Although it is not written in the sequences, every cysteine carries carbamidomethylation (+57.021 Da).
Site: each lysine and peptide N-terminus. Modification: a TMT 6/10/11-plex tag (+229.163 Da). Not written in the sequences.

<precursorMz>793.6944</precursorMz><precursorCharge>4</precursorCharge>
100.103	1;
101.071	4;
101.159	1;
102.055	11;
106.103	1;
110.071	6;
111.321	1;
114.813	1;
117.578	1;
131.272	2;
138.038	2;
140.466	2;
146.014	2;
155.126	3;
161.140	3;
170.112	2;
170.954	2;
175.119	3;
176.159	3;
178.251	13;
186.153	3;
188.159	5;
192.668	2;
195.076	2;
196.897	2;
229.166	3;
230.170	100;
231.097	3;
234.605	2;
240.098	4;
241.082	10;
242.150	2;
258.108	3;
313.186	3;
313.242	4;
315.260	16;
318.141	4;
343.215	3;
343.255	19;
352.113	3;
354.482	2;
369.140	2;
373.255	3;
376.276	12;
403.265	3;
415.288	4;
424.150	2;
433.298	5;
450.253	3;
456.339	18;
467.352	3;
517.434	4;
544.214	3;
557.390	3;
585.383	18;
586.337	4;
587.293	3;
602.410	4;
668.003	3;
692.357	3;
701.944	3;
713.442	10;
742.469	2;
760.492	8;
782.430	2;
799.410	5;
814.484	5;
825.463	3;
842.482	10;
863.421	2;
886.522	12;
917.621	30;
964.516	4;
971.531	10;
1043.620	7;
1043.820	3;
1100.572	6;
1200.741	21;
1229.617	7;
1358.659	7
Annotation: 376.276 [y1 +K] | 917.621 [y4 +PSK] | 1200.741 [y7 +PGE] | 343.255 [b1 +I] | 456.339 [b2 +L] | 585.383 [b3 +E] | 713.442 [b4 +Q] | 842.482 [b5 +E] | 971.531 [b6 +E] | 1100.572 [b7 +E] | 1229.617 [b8 +E] | 1358.659 [b9 +E] | 825.463 [b5-17] | 315.260 [a1] | 557.390 [a3] | 814.484 [a5] | 101.071 [Q immonium] | 102.055 [E immonium] | 230.170 [cleaved tag]
Ranked matches:
  ILEQEEEEEQAGKPGEPSKK (high, 99%)
Molecular formula: C127[13C]16H235N29[15N]4O46 | Precursor mass error: +0.1 ppm | Backbone bonds with an ion: 12 of 19 | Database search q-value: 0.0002 | From protein: Serrate RNA effector molecule homolog (SRRT, Q9BXP5) | Residues: 267-286 | Neutral mass: 3170.748 Da | Stretches of unproven order: Q10-K13, P14-E16, P17-K19

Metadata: Organism: Homo sapiens. Sample conditions: material: secretome (cell culture supernatant). For digestion, trypsin was used. Instrument | Q Exactive.